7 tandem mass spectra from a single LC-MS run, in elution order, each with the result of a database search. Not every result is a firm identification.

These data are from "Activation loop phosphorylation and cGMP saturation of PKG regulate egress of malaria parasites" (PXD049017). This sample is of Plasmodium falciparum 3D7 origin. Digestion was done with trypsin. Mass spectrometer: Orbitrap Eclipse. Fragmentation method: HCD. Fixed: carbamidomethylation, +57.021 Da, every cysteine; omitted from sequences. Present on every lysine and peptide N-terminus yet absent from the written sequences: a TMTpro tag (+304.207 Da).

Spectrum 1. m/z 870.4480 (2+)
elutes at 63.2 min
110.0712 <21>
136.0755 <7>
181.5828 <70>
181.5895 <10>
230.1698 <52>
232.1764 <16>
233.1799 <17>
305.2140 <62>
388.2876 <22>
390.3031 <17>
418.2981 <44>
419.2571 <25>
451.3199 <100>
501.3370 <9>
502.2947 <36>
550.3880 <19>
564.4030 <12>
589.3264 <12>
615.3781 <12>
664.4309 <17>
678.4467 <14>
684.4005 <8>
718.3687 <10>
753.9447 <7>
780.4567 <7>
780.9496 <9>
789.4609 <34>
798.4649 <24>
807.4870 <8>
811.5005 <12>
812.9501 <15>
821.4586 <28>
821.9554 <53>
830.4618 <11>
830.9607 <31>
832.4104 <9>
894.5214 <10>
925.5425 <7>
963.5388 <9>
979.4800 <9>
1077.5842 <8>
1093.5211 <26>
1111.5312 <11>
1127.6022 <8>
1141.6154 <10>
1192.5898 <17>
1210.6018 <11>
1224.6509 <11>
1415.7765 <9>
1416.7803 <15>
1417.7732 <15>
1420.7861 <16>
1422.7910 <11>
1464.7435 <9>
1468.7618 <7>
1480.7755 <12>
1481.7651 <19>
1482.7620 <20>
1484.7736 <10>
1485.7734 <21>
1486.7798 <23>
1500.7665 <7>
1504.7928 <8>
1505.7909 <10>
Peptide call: LM(+15.99)NS(+79.97)SENLK (95%)
Mods: oxidation on M2 and phosphorylation on S4; Formula: C58[13C]14H125N14[15N]4O26PS; Monoisotopic mass: 1738.8822 Da; Measured neutral mass: 1738.881 Da
Peaks accounted for:
110.0712 <21> (unknown)
136.0755 <7> (unknown)
181.5828 <70> (unknown)
181.5895 <10> (unknown)
230.1698 <52> (unknown)
232.1764 <16> (unknown)
233.1799 <17> (unknown)
305.2140 <62> (tag ion)
388.2876 <22> (unknown)
390.3031 <17> (a1)
418.2981 <44> (b1)
419.2571 <25> (unknown)
451.3199 <100> (y1)
501.3370 <9> (b2-CH4SO)
502.2947 <36> (unknown)
550.3880 <19> (unknown)
564.4030 <12> (y2)
589.3264 <12> (unknown)
615.3781 <12> (b3-CH4SO)
664.4309 <17> (unknown)
678.4467 <14> (y3)
684.4005 <8> (unknown)
718.3687 <10> (unknown)
753.9447 <7> (unknown)
780.4567 <7> (unknown)
780.9496 <9> (unknown)
789.4609 <34> (unknown)
798.4649 <24> (unknown)
807.4870 <8> (y4)
811.5005 <12> (unknown)
812.9501 <15> (unknown)
821.4586 <28> (precursor-H3PO4 2+)
821.9554 <53> (precursor-H3PO4 2+ isotope)
830.4618 <11> (unknown)
830.9607 <31> (unknown)
832.4104 <9> (unknown)
894.5214 <10> (y5)
925.5425 <7> (unknown)
963.5388 <9> (y6-H3PO4)
979.4800 <9> (unknown)
1077.5842 <8> (y7-H3PO4)
1093.5211 <26> (unknown)
1111.5312 <11> (unknown)
1127.6022 <8> (unknown)
1141.6154 <10> (unknown)
1192.5898 <17> (unknown)
1210.6018 <11> (unknown)
1224.6509 <11> (unknown)
1415.7765 <9> (unknown)
1416.7803 <15> (unknown)
1417.7732 <15> (unknown)
1420.7861 <16> (unknown)
1422.7910 <11> (unknown)
1464.7435 <9> (unknown)
1468.7618 <7> (unknown)
1480.7755 <12> (unknown)
1481.7651 <19> (unknown)
1482.7620 <20> (unknown)
1484.7736 <10> (unknown)
1485.7734 <21> (unknown)
1486.7798 <23> (unknown)
1500.7665 <7> (unknown)
1504.7928 <8> (unknown)
1505.7909 <10> (unknown)

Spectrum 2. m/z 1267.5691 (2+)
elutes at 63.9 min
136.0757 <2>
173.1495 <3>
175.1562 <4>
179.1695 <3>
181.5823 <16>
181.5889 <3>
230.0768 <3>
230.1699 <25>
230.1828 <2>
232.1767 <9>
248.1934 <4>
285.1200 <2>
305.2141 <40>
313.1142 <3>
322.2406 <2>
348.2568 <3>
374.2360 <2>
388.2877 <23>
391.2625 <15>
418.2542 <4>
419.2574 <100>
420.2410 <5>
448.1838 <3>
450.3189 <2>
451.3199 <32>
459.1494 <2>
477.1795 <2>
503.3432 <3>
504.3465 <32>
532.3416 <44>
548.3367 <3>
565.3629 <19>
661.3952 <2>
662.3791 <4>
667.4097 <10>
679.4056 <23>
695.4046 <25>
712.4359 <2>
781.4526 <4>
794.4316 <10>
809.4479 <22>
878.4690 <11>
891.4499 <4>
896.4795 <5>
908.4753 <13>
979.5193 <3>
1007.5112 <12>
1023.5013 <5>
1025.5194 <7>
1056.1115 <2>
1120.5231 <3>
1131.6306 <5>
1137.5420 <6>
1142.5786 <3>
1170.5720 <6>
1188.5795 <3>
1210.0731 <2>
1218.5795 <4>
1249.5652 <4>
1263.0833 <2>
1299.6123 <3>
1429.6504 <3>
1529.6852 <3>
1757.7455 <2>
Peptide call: NIYNS(+79.97)EYENDNDNNK (99%)
Mods: phosphorylation on S5; Formula: C91[13C]14H159N24[15N]4O42P; Monoisotopic mass: 2533.1255 Da; Measured neutral mass: 2533.124 Da
Peaks accounted for:
136.0757 <2> (Imm-Y)
173.1495 <3> (unknown)
175.1562 <4> (unknown)
179.1695 <3> (unknown)
181.5823 <16> (unknown)
181.5889 <3> (unknown)
230.0768 <3> (ND internal)
230.1699 <25> (unknown)
230.1828 <2> (unknown)
232.1767 <9> (unknown)
248.1934 <4> (unknown)
285.1200 <2> (unknown)
305.2141 <40> (tag ion)
313.1142 <3> (unknown)
322.2406 <2> (unknown)
348.2568 <3> (unknown)
374.2360 <2> (unknown)
388.2877 <23> (unknown)
391.2625 <15> (a1)
418.2542 <4> (unknown)
419.2574 <100> (b1)
420.2410 <5> (unknown)
448.1838 <3> (unknown)
450.3189 <2> (unknown)
451.3199 <32> (y1)
459.1494 <2> (NDND internal)
477.1795 <2> (unknown)
503.3432 <3> (unknown)
504.3465 <32> (a2)
532.3416 <44> (b2)
548.3367 <3> (y2-NH3)
565.3629 <19> (y2)
661.3952 <2> (y3-H2O)
662.3791 <4> (y3-NH3)
667.4097 <10> (a3)
679.4056 <23> (y3)
695.4046 <25> (b3)
712.4359 <2> (unknown)
781.4526 <4> (a4)
794.4316 <10> (y4)
809.4479 <22> (b4)
878.4690 <11> (b5-H3PO4)
891.4499 <4> (y5-NH3)
896.4795 <5> (unknown)
908.4753 <13> (y5)
979.5193 <3> (unknown)
1007.5112 <12> (b6-H3PO4)
1023.5013 <5> (y6)
1025.5194 <7> (unknown)
1056.1115 <2> (unknown)
1120.5231 <3> (y7-NH3)
1131.6306 <5> (unknown)
1137.5420 <6> (y7)
1142.5786 <3> (unknown)
1170.5720 <6> (b7-H3PO4)
1188.5795 <3> (unknown)
1210.0731 <2> (unknown)
1218.5795 <4> (precursor-H3PO4 2+)
1249.5652 <4> (y8-NH3)
1263.0833 <2> (unknown)
1299.6123 <3> (b8-H3PO4)
1429.6504 <3> (y9)
1529.6852 <3> (unknown)
1757.7455 <2> (b12-H3PO4)

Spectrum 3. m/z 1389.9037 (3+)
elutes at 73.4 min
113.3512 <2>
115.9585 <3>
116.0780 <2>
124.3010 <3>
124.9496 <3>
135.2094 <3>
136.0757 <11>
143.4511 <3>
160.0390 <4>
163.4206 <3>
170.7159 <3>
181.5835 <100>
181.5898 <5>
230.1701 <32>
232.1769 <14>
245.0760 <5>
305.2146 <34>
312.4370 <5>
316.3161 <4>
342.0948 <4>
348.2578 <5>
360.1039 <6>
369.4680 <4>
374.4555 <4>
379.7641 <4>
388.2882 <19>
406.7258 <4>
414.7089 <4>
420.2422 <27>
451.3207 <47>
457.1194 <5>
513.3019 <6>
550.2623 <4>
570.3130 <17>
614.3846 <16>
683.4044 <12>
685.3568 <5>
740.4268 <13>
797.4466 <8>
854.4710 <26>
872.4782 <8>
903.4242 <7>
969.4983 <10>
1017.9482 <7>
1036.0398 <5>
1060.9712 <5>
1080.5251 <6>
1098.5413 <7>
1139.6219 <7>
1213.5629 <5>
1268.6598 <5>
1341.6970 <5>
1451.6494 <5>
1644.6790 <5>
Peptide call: DKGDDEEYEDDDEENDDGYDEDGGGS(+79.97)YK (90%)
Mods: phosphorylation on S26; Formula: C150[13C]21H247N34[15N]6O78P; Monoisotopic mass: 4166.6855 Da; Measured neutral mass: 4166.689 Da
Peaks accounted for:
113.3512 <2> (unknown)
115.9585 <3> (unknown)
116.0780 <2> (unknown)
124.3010 <3> (unknown)
124.9496 <3> (unknown)
135.2094 <3> (unknown)
136.0757 <11> (Imm-Y)
143.4511 <3> (unknown)
160.0390 <4> (unknown)
163.4206 <3> (unknown)
170.7159 <3> (unknown)
181.5835 <100> (unknown)
181.5898 <5> (unknown)
230.1701 <32> (unknown)
232.1769 <14> (unknown)
245.0760 <5> (unknown)
305.2146 <34> (tag ion)
312.4370 <5> (unknown)
316.3161 <4> (unknown)
342.0948 <4> (DDE-H2O internal)
348.2578 <5> (unknown)
360.1039 <6> (DDE internal)
369.4680 <4> (unknown)
374.4555 <4> (unknown)
379.7641 <4> (unknown)
388.2882 <19> (unknown)
406.7258 <4> (unknown)
414.7089 <4> (unknown)
420.2422 <27> (b1)
451.3207 <47> (y1)
457.1194 <5> (unknown)
513.3019 <6> (unknown)
550.2623 <4> (unknown)
570.3130 <17> (b5 2+)
614.3846 <16> (y2)
683.4044 <12> (y3-H3PO4)
685.3568 <5> (unknown)
740.4268 <13> (y4-H3PO4)
797.4466 <8> (y5-H3PO4)
854.4710 <26> (y6-H3PO4)
872.4782 <8> (unknown)
903.4242 <7> (unknown)
969.4983 <10> (y7-H3PO4)
1017.9482 <7> (b12 2+)
1036.0398 <5> (unknown)
1060.9712 <5> (unknown)
1080.5251 <6> (unknown)
1098.5413 <7> (y8-H3PO4)
1139.6219 <7> (b5)
1213.5629 <5> (y9-H3PO4)
1268.6598 <5> (b6)
1341.6970 <5> (unknown)
1451.6494 <5> (unknown)
1644.6790 <5> (unknown)

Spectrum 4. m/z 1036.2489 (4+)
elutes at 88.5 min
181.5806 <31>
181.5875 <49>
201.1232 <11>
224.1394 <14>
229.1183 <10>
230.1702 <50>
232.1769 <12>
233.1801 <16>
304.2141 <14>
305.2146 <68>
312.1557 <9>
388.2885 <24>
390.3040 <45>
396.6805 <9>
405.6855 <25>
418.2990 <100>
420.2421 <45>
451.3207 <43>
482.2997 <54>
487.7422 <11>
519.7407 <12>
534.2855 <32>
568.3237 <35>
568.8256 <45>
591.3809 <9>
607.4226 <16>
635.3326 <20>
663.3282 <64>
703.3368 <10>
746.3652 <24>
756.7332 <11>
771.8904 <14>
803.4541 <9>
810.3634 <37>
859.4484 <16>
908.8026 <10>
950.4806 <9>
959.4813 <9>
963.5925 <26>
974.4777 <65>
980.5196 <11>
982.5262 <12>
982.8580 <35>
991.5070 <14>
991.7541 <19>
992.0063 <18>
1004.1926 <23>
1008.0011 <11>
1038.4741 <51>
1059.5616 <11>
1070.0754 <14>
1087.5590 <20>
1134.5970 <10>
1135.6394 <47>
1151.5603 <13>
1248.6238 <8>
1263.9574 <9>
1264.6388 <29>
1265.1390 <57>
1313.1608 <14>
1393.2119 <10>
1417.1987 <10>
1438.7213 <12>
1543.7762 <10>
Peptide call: DNEM(+15.99)LDITS(+79.97)VGANDEYKYEDGDNLERK (60%); DNEM(+15.99)LDIT(+79.97)SVGANDEYKYEDGDNLERK (20%); DNEM(+15.99)LDITSVGANDEY(+79.97)KYEDGDNLERK (5%)
The site of the modification is ambiguous.
Measured neutral mass: 4140.966 Da
Peaks accounted for for the leading candidate:
181.5806 <31> (unknown)
181.5875 <49> (unknown)
201.1232 <11> (unknown)
224.1394 <14> (unknown)
229.1183 <10> (unknown)
230.1702 <50> (unknown)
232.1769 <12> (unknown)
233.1801 <16> (unknown)
304.2141 <14> (y2 2+)
305.2146 <68> (tag ion)
312.1557 <9> (unknown)
388.2885 <24> (unknown)
390.3040 <45> (unknown)
396.6805 <9> (unknown)
405.6855 <25> (unknown)
418.2990 <100> (unknown)
420.2421 <45> (b1)
451.3207 <43> (y1)
482.2997 <54> (y5 2+)
487.7422 <11> (unknown)
519.7407 <12> (unknown)
534.2855 <32> (b2)
568.3237 <35> (y7 2+)
568.8256 <45> (y7 2+ isotope)
591.3809 <9> (unknown)
607.4226 <16> (y2)
635.3326 <20> (a3)
663.3282 <64> (b3)
703.3368 <10> (unknown)
746.3652 <24> (b4-CH4SO)
756.7332 <11> (unknown)
771.8904 <14> (y10 2+)
803.4541 <9> (unknown)
810.3634 <37> (b4)
859.4484 <16> (b5-CH4SO)
908.8026 <10> (unknown)
950.4806 <9> (unknown)
959.4813 <9> (unknown)
963.5925 <26> (y5)
974.4777 <65> (b6-CH4SO)
980.5196 <11> (unknown)
982.5262 <12> (unknown)
982.8580 <35> (unknown)
991.5070 <14> (unknown)
991.7541 <19> (unknown)
992.0063 <18> (unknown)
1004.1926 <23> (unknown)
1008.0011 <11> (unknown)
1038.4741 <51> (b6)
1059.5616 <11> (unknown)
1070.0754 <14> (unknown)
1087.5590 <20> (b7-CH4SO)
1134.5970 <10> (unknown)
1135.6394 <47> (y7)
1151.5603 <13> (b7)
1248.6238 <8> (y15 2+)
1263.9574 <9> (unknown)
1264.6388 <29> (unknown)
1265.1390 <57> (unknown)
1313.1608 <14> (unknown)
1393.2119 <10> (unknown)
1417.1987 <10> (unknown)
1438.7213 <12> (unknown)
1543.7762 <10> (unknown)

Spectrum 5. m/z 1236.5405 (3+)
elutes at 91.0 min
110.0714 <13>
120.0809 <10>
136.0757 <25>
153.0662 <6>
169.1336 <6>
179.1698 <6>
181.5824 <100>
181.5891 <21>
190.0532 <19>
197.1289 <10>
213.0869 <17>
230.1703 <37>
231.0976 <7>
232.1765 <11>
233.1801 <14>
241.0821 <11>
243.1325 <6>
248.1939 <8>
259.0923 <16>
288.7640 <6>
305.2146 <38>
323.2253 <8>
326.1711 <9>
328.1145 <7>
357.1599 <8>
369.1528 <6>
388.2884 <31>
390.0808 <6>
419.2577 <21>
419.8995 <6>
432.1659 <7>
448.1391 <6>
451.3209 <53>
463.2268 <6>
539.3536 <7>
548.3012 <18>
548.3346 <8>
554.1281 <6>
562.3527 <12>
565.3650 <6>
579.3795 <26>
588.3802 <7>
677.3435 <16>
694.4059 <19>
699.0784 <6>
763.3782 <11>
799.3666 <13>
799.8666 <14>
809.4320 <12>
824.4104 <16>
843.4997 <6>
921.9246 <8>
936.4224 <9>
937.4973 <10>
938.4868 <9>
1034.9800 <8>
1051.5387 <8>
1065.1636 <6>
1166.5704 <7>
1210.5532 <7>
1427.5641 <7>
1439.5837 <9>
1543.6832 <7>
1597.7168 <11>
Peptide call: NEEFLNDRCDICPVYEES(+79.97)DEDDQK (95%)
Mods: phosphorylation on S18; Formula: C139[13C]14H234N35[15N]4O61PS2; Monoisotopic mass: 3706.5937 Da; Measured neutral mass: 3706.600 Da
Peaks accounted for:
110.0714 <13> (unknown)
120.0809 <10> (Imm-F)
136.0757 <25> (Imm-Y)
153.0662 <6> (unknown)
169.1336 <6> (unknown)
179.1698 <6> (unknown)
181.5824 <100> (unknown)
181.5891 <21> (unknown)
190.0532 <19> (unknown)
197.1289 <10> (unknown)
213.0869 <17> (unknown)
230.1703 <37> (unknown)
231.0976 <7> (unknown)
232.1765 <11> (unknown)
233.1801 <14> (unknown)
241.0821 <11> (unknown)
243.1325 <6> (unknown)
248.1939 <8> (unknown)
259.0923 <16> (unknown)
288.7640 <6> (unknown)
305.2146 <38> (tag ion)
323.2253 <8> (unknown)
326.1711 <9> (unknown)
328.1145 <7> (unknown)
357.1599 <8> (CPV internal)
369.1528 <6> (unknown)
388.2884 <31> (unknown)
390.0808 <6> (unknown)
419.2577 <21> (b1)
419.8995 <6> (unknown)
432.1659 <7> (DRC internal)
448.1391 <6> (unknown)
451.3209 <53> (y1)
463.2268 <6> (unknown)
539.3536 <7> (unknown)
548.3012 <18> (b2)
548.3346 <8> (unknown)
554.1281 <6> (unknown)
562.3527 <12> (y2-NH3)
565.3650 <6> (unknown)
579.3795 <26> (y2)
588.3802 <7> (unknown)
677.3435 <16> (b3)
694.4059 <19> (y3)
699.0784 <6> (unknown)
763.3782 <11> (unknown)
799.3666 <13> (b10 2+)
799.8666 <14> (b10 2+ isotope)
809.4320 <12> (y4)
824.4104 <16> (b4)
843.4997 <6> (unknown)
921.9246 <8> (unknown)
936.4224 <9> (unknown)
937.4973 <10> (b5)
938.4868 <9> (unknown)
1034.9800 <8> (unknown)
1051.5387 <8> (b6)
1065.1636 <6> (unknown)
1166.5704 <7> (b7)
1210.5532 <7> (unknown)
1427.5641 <7> (unknown)
1439.5837 <9> (unknown)
1543.6832 <7> (y10-H3PO4)
1597.7168 <11> (b10)

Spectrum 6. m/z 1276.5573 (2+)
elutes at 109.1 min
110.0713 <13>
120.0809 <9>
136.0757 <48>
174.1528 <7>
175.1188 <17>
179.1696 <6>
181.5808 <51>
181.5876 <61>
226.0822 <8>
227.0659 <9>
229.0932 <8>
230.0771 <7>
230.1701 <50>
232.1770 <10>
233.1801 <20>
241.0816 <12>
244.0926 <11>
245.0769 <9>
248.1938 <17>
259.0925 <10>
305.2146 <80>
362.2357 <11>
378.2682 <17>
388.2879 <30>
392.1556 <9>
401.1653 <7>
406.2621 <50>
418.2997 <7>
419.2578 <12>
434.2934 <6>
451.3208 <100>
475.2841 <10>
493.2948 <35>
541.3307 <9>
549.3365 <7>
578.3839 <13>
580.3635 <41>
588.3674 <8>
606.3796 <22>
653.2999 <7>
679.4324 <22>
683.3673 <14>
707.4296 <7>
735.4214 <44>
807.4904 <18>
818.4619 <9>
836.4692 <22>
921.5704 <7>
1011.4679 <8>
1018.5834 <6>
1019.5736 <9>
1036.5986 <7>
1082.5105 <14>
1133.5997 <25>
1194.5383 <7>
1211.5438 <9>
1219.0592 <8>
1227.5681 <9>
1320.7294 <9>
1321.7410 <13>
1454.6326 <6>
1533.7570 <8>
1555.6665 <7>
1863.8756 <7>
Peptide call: TYNS(+79.97)FTNEEANMLNNYSR (90%); TYNSFT(+79.97)NEEANMLNNYSR (5%)
The site of the modification is ambiguous.
Mods: phosphorylation on S4; Formula: C99[13C]7H160N27[15N]2O40PS; Monoisotopic mass: 2551.1011 Da; Measured neutral mass: 2551.100 Da
Peaks accounted for for the leading candidate:
110.0713 <13> (unknown)
120.0809 <9> (Imm-F)
136.0757 <48> (Imm-Y)
174.1528 <7> (unknown)
175.1188 <17> (y1)
179.1696 <6> (unknown)
181.5808 <51> (unknown)
181.5876 <61> (unknown)
226.0822 <8> (unknown)
227.0659 <9> (unknown)
229.0932 <8> (unknown)
230.0771 <7> (unknown)
230.1701 <50> (unknown)
232.1770 <10> (unknown)
233.1801 <20> (unknown)
241.0816 <12> (unknown)
244.0926 <11> (unknown)
245.0769 <9> (unknown)
248.1938 <17> (unknown)
259.0925 <10> (unknown)
305.2146 <80> (tag ion)
362.2357 <11> (unknown)
378.2682 <17> (a1)
388.2879 <30> (unknown)
392.1556 <9> (unknown)
401.1653 <7> (unknown)
406.2621 <50> (b1)
418.2997 <7> (unknown)
419.2578 <12> (unknown)
434.2934 <6> (unknown)
451.3208 <100> (unknown)
475.2841 <10> (unknown)
493.2948 <35> (unknown)
541.3307 <9> (a2)
549.3365 <7> (unknown)
578.3839 <13> (unknown)
580.3635 <41> (unknown)
588.3674 <8> (unknown)
606.3796 <22> (unknown)
653.2999 <7> (y5)
679.4324 <22> (unknown)
683.3673 <14> (b3)
707.4296 <7> (unknown)
735.4214 <44> (unknown)
807.4904 <18> (unknown)
818.4619 <9> (unknown)
836.4692 <22> (unknown)
921.5704 <7> (unknown)
1011.4679 <8> (y8)
1018.5834 <6> (unknown)
1019.5736 <9> (unknown)
1036.5986 <7> (unknown)
1082.5105 <14> (y9)
1133.5997 <25> (unknown)
1194.5383 <7> (unknown)
1211.5438 <9> (y10)
1219.0592 <8> (unknown)
1227.5681 <9> (precursor-H3PO4 2+)
1320.7294 <9> (unknown)
1321.7410 <13> (unknown)
1454.6326 <6> (y12)
1533.7570 <8> (unknown)
1555.6665 <7> (y13)
1863.8756 <7> (unknown)

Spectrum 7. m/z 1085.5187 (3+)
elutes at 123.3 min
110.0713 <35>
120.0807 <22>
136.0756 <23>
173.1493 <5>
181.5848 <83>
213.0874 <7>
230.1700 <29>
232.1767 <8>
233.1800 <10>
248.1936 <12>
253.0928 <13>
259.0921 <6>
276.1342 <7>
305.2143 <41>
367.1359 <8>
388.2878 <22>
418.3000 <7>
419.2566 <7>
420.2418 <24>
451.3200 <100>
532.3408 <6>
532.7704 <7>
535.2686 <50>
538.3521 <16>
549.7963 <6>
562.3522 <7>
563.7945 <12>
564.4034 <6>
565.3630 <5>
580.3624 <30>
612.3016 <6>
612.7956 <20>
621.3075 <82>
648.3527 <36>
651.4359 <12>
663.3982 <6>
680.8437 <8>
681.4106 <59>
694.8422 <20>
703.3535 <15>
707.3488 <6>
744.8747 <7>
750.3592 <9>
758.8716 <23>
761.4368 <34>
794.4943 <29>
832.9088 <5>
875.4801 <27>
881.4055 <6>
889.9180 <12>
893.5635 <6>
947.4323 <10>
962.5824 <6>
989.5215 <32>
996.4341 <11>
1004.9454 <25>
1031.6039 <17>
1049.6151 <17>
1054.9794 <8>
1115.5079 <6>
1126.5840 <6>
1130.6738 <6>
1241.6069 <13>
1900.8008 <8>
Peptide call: DDLLNNHDFQFDDDVSS(+79.97)VITEK (90%); DDLLNNHDFQFDDDVS(+79.97)SVITEK (10%)
The site of the modification is ambiguous.
Mods: phosphorylation on S17; Formula: C126[13C]14H215N30[15N]4O52P; Monoisotopic mass: 3253.5313 Da; Measured neutral mass: 3253.534 Da
Peaks accounted for for the leading candidate:
110.0713 <35> (Imm-H)
120.0807 <22> (Imm-F)
136.0756 <23> (unknown)
173.1493 <5> (unknown)
181.5848 <83> (unknown)
213.0874 <7> (unknown)
230.1700 <29> (unknown)
232.1767 <8> (unknown)
233.1800 <10> (unknown)
248.1936 <12> (unknown)
253.0928 <13> (HD internal)
259.0921 <6> (unknown)
276.1342 <7> (FQ internal)
305.2143 <41> (tag ion)
367.1359 <8> (NHD internal)
388.2878 <22> (unknown)
418.3000 <7> (unknown)
419.2566 <7> (unknown)
420.2418 <24> (b1)
451.3200 <100> (y1)
532.3408 <6> (unknown)
532.7704 <7> (unknown)
535.2686 <50> (b2)
538.3521 <16> (unknown)
549.7963 <6> (unknown)
562.3522 <7> (y2-H2O)
563.7945 <12> (b7 2+)
564.4034 <6> (unknown)
565.3630 <5> (unknown)
580.3624 <30> (y2)
612.3016 <6> (b8-H2O 2+)
612.7956 <20> (b8-NH3 2+)
621.3075 <82> (b8 2+)
648.3527 <36> (b3)
651.4359 <12> (unknown)
663.3982 <6> (y3-H2O)
680.8437 <8> (unknown)
681.4106 <59> (y3)
694.8422 <20> (b9 2+)
703.3535 <15> (unknown)
707.3488 <6> (unknown)
744.8747 <7> (unknown)
750.3592 <9> (b10-NH3 2+)
758.8716 <23> (b10 2+)
761.4368 <34> (b4)
794.4943 <29> (y4)
832.9088 <5> (unknown)
875.4801 <27> (b5)
881.4055 <6> (b12-NH3 2+)
889.9180 <12> (b12 2+)
893.5635 <6> (y5)
947.4323 <10> (b13 2+)
962.5824 <6> (y6-H3PO4)
989.5215 <32> (b6)
996.4341 <11> (b14-NH3 2+)
1004.9454 <25> (b14 2+)
1031.6039 <17> (unknown)
1049.6151 <17> (y7-H3PO4)
1054.9794 <8> (unknown)
1115.5079 <6> (unknown)
1126.5840 <6> (b7)
1130.6738 <6> (unknown)
1241.6069 <13> (b8)
1900.8008 <8> (unknown)